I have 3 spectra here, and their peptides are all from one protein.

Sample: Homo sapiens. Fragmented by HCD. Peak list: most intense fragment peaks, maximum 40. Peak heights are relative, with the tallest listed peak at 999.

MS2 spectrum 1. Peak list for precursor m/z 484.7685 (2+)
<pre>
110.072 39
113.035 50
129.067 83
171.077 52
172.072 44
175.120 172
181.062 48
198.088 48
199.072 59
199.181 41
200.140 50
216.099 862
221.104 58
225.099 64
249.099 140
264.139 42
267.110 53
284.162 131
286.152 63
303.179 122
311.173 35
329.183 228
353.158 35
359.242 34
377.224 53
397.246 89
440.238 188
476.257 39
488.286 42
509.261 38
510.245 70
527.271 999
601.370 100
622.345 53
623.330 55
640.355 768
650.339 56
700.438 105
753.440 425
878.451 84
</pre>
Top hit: TNLLSHQR, 99%
Fragment assignments: 110.072 is imm(H) | 175.120 is y1 | 198.088 is b2-H2O | 199.072 is b2-NH3 | 216.099 is b2 | 225.099 is internal SH | 264.139 is y4(2+) | 286.152 is y2-NH3 | 303.179 is y2 | 311.173 is b3-H2O | 329.183 is b3 | 353.158 is internal SHQ | 377.224 is y6(2+) | 440.238 is y3 | 476.257 is p-NH3(2+) | 509.261 is y4-H2O | 510.245 is y4-NH3 | 527.271 is y4 | 622.345 is y5-H2O | 623.330 is y5-NH3 | 640.355 is y5 | 753.440 is y6

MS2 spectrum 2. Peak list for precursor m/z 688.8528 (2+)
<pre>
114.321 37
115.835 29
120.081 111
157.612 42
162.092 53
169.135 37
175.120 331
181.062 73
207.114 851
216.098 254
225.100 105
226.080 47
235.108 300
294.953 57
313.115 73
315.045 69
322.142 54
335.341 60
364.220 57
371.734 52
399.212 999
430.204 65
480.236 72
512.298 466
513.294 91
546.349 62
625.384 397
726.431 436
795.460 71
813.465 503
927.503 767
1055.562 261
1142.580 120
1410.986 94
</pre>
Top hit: SFSQNSTLISHR, 99%
Fragment assignments: 120.081 is imm(F) | 175.120 is y1 | 207.114 is a2 | 216.098 is internal SQ | 225.100 is internal SH | 235.108 is b2 | 322.142 is b3 | 399.212 is y3 | 512.298 is y4 | 625.384 is y5 | 726.431 is y6 | 795.460 is y7-H2O | 813.465 is y7 | 927.503 is y8 | 1055.562 is y9 | 1142.580 is y10

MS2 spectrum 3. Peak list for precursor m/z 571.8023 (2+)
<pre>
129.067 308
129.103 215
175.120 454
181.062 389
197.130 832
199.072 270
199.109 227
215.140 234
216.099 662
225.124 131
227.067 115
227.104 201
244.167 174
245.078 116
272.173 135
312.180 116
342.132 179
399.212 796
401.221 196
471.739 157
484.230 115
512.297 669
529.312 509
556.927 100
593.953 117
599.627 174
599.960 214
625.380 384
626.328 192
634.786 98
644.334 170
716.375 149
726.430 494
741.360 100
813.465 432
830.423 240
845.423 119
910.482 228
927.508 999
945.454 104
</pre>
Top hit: SQNSTLISHR, 99%
Fragment assignments: 175.120 is y1 | 197.130 is internal TL-H2O | 199.072 is b2-NH3 | 215.140 is internal TL | 216.099 is b2 | 312.180 is y2 | 399.212 is y3 | 512.297 is y4 | 625.380 is y5 | 726.430 is y6 | 813.465 is y7 | 910.482 is y8-NH3 | 927.508 is y8

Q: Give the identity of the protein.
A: Zinc finger protein 133 (ZNF133, P52736).

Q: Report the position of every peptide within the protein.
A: TNLLSHQR (227-234), SFSQNSTLISHR (418-429), SQNSTLISHR (420-429).

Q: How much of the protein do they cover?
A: 20 of 654 residues (3%).